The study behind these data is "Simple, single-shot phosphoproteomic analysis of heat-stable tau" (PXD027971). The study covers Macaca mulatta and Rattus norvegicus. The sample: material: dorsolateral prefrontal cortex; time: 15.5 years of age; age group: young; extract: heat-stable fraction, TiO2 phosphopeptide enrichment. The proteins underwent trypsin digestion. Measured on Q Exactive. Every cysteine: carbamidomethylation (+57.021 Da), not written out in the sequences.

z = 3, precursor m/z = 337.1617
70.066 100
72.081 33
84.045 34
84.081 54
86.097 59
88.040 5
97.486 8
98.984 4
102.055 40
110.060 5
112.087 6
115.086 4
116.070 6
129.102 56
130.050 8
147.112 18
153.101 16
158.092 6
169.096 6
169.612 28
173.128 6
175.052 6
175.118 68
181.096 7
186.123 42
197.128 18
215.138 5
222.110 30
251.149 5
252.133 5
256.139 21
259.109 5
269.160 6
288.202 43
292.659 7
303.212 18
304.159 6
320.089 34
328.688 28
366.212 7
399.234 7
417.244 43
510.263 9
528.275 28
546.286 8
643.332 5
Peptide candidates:
* GKT[Phospho]PEEIR: firm
Modified residues: phosphorylation on T3
Cleavages seen: 6 of 7
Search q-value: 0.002
Order not fixed by the main ion series: G1-K2
Labelled peaks:
- imm(P), 70.066
- y_1, 175.118
- imm(L/I), 86.097
- imm(K-NH3), 84.081
- y_2, 288.202
- y_3, 417.244
- b_2, 186.123
- imm(E), 102.055
- imm(E-H2O), 84.045
- y_4-H2O, 528.275
- y_4, 546.286
- y_3-H2O, 399.234
- b_4-H3PO4, 366.212
- imm(R-NH3), 112.087
- y_1-NH3, 158.092
- b_3-H3PO4, 269.160
- b_2-NH3, 169.096
- y_5, 643.332